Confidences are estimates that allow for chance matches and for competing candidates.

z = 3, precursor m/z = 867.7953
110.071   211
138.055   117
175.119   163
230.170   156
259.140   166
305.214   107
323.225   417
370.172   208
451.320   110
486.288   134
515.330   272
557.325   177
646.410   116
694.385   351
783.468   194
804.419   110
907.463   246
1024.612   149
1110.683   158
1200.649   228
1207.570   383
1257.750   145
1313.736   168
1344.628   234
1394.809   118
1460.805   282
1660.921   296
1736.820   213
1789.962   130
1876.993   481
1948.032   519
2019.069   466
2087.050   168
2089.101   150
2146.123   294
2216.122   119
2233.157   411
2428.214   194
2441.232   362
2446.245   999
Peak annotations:
* 175.12 = y1
* 515.33 = y4
* 907.46 = y7
* 1207.57 = y10
* 1344.63 = y11
* 1110.68 = b4
* 1257.75 = b5
* 1394.81 = b6
* 2087.05 = b12
* 110.07 = imm H
* 305.21 = whole tag
Peptide: (tmtpro)-K(tmtpro)EPFFHGQDNYDQLVR
Confidence in the match: very likely
Elemental formula: C106[13C]14H179N27[15N]4O33; Calculated mass: 2600.3633 Da; Precursor error: +0.3 ppm; Matched intensity: 22%; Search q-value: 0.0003; Protein match: Casein kinase II subunit alpha (Csnk2a2, F7FH41); Protein positions: 342-357; Precursor neutral mass: 2600.364 Da; Order taken from the database: K1-F4, G7-D9, N10-D12, Q13-V15

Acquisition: Taxon: Rattus norvegicus. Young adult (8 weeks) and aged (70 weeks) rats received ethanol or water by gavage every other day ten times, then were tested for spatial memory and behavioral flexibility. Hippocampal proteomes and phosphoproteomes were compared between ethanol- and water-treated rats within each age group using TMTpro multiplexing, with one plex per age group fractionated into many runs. Recorded for this sample: material: hippocampus; time: young adult (8 weeks old at start); tmt mix: ethanol gavage and water gavage rats; fraction: 5. Protease: trypsin. Data acquired on Q Exactive HF.